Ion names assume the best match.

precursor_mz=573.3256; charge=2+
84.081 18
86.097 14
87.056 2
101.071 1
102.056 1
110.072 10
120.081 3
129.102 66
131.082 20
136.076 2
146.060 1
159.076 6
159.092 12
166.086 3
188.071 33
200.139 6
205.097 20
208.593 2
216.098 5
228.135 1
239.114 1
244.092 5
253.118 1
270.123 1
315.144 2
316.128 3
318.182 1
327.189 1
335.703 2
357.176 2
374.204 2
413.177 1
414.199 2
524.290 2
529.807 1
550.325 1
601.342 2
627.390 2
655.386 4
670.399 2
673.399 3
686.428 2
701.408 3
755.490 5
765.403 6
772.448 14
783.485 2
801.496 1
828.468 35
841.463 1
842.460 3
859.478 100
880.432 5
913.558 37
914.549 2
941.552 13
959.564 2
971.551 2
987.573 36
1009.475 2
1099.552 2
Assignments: 205.097 -> y1, 318.182 -> y2, 701.408 -> y5, 772.448 -> y6, 859.478 -> y7, 987.573 -> y8, 529.807 -> y9(2+), 159.076 -> b2, 374.204 -> b4, 601.342 -> b6, 828.468 -> b8, 941.552 -> b9, 841.463 -> y7-18, 842.460 -> y7-17, 357.176 -> b4-17, 131.082 -> a2, 913.558 -> a9, 200.139 -> internal AK, 228.135 -> internal LN, 84.081 -> imm K-17, 86.097 -> imm L/I, 87.056 -> imm N, 159.092 -> imm W
Call: SAKSARLNLW - 99%
Mods: none
Calculated mass: 1144.6353 Da
Share of listed intensity explained: 65%
Bonds covered: 8 of 9
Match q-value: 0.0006
Species: Homo sapiens
Order not shown by the fragments: L7-N8

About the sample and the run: Taxonomy: Homo sapiens. Survey of the MHC class I immunopeptidome of primary high-grade serous ovarian cancer tumors to find tumor-specific antigens, including those from non-exonic and aberrantly expressed sequences. Each tumor was analysed separately, with some tumors injected twice; there are no treatment or control groups. Conditions of this sample: material: ovarian tumor tissue; clinical group: high-grade serous ovarian carcinoma; extract: MHC class I immunoprecipitated peptides (W6/32). The analysis was done without digesting the sample with a protease. The measurements were made on Q Exactive HF.